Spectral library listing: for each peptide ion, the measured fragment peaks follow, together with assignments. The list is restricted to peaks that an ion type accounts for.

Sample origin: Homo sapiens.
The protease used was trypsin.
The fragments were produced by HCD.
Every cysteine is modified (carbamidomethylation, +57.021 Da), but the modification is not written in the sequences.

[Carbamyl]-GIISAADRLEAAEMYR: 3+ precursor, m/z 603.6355
102.055 8 immonium E
104.053 7 immonium M
136.076 34 immonium Y
158.092 7 y1-NH3
175.119 29 y1
186.124 15 a2
214.119 32 b2
327.202 9 b3
469.220 10 y3
569.789 21 y9++
662.821 19 y11++
698.343 26 y12++
740.335 7 y6
741.854 100 y13++
798.395 47 y14++
869.385 7 y7
982.455 7 y8
Certainty: very high, 99%

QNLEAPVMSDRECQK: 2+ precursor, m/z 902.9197
129.102 20 y1-H2O
147.113 7 y1
225.099 18 b2-H2O
226.083 8 b2-NH3
243.109 36 b2
339.166 32 b3-NH3
356.192 24 b3
467.224 21 b4-H2O
538.258 8 b5-H2O
625.285 20 y10++
720.344 15 y5
893.908 21 parent-H2O++
894.410 87 parent-NH3++
922.398 18 y7
1232.538 9 y10-NH3
1249.566 100 y10
1320.600 33 y11
Certainty: very high, 99%

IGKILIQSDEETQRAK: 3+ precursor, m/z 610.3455
129.103 100 y1-H2O
130.087 15 y1-NH3
147.113 27 y1
186.125 45 int GK
199.181 15 int IL-CO
218.151 17 y2
227.177 18 int IL
299.209 22 b3
374.252 7 y3
394.283 5 b4-H2O
412.294 46 b4
422.219 6 y7-H2O++
431.226 8 y7++
502.311 7 y4
525.377 25 b5
532.259 8 y9++
553.641 20 y14+++
572.652 30 y15+++
587.282 14 y10-H2O++
596.289 28 y10++
603.360 22 y5
605.325 6 b11-NH3++
638.465 8 b6
652.830 69 y11++
700.862 6 y12-NH3++
709.371 88 y12++
732.402 22 y6
765.912 80 y13++
829.960 17 y14++
858.472 58 y15++
861.442 22 y7
976.471 7 y8
1063.508 39 y9
1174.540 5 y10-NH3
1191.556 8 y10
Certainty: very high, 99%

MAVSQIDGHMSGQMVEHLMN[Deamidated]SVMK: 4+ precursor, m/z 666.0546
101.071 29 immonium Q
102.055 14 immonium E
104.053 89 immonium M
110.072 41 immonium H
129.102 63 y1-H2O
130.086 28 y1-NH3
147.113 48 y1
175.090 99 a2
203.085 100 b2
278.153 28 y2
302.156 14 b3
377.220 23 y3
464.254 33 y4
480.736 18 y8++
579.282 20 y5
710.318 31 y6
787.346 31 y21+++
796.364 11 y14++
820.377 14 y22+++
823.403 21 y7
960.457 19 y8
1016.445 14 y18++
1089.522 19 y9
Certainty: very high, 99%